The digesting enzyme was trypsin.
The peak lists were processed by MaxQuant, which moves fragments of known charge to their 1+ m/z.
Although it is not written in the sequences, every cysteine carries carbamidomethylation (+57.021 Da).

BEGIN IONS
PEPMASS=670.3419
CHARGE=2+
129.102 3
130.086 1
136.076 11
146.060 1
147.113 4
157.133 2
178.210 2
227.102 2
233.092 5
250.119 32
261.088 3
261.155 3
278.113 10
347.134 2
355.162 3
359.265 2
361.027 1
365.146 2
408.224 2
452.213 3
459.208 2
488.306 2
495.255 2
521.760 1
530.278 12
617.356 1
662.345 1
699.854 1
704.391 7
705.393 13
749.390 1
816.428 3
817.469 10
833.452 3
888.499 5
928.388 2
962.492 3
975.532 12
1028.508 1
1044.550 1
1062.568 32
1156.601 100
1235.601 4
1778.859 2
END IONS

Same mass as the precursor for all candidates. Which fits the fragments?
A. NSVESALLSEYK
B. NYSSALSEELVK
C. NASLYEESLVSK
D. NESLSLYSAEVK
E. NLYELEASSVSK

Answer: B (NYSSALSEELVK).

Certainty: confident, 99%
Fragment assignments:
- y10, 1062.568
- a2, 250.119
- y9, 975.532
- imm(Y), 136.076
- y7, 817.469
- b2, 278.113
- y6, 704.391
- y8, 888.499
- y1, 147.113
- b2-NH3, 261.088
- y1-H2O, 129.102
- internal LSEE, 459.208
- y3, 359.265
- b3-H2O, 347.134
- y4, 488.306
- b3, 365.146
- y10-H2O, 1044.550
- y5, 617.356
- y1-NH3, 130.086